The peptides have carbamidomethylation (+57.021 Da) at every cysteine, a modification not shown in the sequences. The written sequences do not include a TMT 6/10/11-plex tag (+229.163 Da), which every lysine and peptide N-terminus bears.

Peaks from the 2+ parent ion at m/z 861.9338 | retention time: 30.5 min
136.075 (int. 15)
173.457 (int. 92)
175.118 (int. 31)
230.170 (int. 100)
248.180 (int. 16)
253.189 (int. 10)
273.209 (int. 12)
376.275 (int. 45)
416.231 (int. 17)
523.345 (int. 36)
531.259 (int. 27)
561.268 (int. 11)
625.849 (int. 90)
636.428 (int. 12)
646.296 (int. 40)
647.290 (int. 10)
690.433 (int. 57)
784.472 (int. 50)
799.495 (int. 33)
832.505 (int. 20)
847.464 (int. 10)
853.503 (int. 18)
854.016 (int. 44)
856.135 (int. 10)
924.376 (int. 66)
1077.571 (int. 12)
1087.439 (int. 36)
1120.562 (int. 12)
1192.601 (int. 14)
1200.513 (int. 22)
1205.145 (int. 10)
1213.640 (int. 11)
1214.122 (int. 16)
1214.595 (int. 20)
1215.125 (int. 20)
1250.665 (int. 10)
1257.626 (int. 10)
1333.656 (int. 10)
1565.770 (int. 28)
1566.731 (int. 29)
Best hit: ADDDYDYLFK
Estimated confidence: 0.99
Mods: only the fixed ones | Elemental formula: C74[13C]8H117N13[15N]2O25 | Theoretical neutral mass: 1721.8554 Da | Mass error: -1.4 ppm | Matched intensity: 43% | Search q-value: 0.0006 | Observed mass: 1721.853 Da
What each peak is: immonium Y 136.075, tag ion 230.170, a1 273.209, y1 376.275, b2 416.231, y2 523.345, b3 531.259, y3 636.428, b4 646.296, y4 799.495, b6 924.376, y6 1077.571, b7 1087.439, y7 1192.601, b8 1200.513

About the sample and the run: The biological source of the sample is Arabidopsis thaliana. Conditions of this sample: material: seedling. Protease: trypsin. The instrument was Q Exactive, and the fragmentation method was HCD.